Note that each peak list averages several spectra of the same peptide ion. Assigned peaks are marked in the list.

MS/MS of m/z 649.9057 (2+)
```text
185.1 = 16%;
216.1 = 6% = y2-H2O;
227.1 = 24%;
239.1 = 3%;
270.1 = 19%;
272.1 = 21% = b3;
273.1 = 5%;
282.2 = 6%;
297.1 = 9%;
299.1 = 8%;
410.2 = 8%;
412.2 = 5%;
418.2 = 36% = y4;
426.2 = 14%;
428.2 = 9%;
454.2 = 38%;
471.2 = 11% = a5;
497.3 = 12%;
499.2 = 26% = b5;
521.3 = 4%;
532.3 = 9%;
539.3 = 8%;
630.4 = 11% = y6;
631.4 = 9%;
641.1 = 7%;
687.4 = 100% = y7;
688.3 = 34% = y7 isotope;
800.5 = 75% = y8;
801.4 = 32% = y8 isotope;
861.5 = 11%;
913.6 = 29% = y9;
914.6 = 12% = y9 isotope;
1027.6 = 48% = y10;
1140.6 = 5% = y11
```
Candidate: SAINLLGVIALSK, 0.99
Modified residues: none; Molecular formula: C59H107N15O17; Backbone bonds with an ion: 7 of 12

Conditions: Taxon: Zea mays. Fragmentation: HCD. MS2 resolution: low (0.5 m/z tolerance).